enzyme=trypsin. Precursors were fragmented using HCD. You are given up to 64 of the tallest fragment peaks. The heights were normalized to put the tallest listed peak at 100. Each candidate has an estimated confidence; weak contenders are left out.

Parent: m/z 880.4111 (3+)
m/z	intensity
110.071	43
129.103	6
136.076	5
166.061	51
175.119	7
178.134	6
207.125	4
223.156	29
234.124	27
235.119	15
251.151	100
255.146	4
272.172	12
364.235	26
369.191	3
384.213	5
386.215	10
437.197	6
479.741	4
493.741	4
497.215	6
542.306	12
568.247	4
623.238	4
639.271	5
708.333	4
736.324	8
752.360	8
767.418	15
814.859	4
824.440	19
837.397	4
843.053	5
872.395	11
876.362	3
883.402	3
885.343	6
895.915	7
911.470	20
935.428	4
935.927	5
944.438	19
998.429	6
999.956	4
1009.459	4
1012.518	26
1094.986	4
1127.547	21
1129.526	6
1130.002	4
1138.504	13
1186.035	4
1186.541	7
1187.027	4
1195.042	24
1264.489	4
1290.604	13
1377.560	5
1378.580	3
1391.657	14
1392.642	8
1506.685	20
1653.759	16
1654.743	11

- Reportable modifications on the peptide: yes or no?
  No reportable modification.

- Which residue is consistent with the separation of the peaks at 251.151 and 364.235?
  Observed 113.084, residue mass 113.084, matched to leucine or isoleucine (L/I).

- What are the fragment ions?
  y1 +R 175.119 | y2 +P 272.172 | y3 +N 386.215 | y5 +GV 542.306 | y7 +PQ 767.418 | y7^2 384.213 | y8 +G 824.440 | y9 +S 911.470 | y10 +T 1012.518 | y11 +D 1127.547 | y12 +Y 1290.604 | y13 +T 1391.657 | y14 +D 1506.685 | y15 +F 1653.759 | y16^2 +H 895.915 | y17^2 +P 944.438 | y20^2 +GDE 1094.986 | y21^2 +S 1138.504 | y22^2 +L 1195.042 | b2 +IH 251.151 | b3 +L 364.235 | b7 752.360 | b9^2 +PH 493.741 | y2-NH3 255.146 | y3-NH3 369.191 | y17-H2O^2 935.428 | y17-NH3^2 935.927 | y18-H2O^2 999.956 | y22-H2O^2 1186.035 | a2 223.156 | PH-CO internal 207.125 | PH internal 235.119 | PHFD internal 497.215 | imm(H) 110.071 | imm(Y) 136.076 | y22-H2O^2 isotope 1186.541

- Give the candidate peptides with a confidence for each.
  1. IHLSGDEPHFDTYDTSGPQGVNPR (prob. 99%)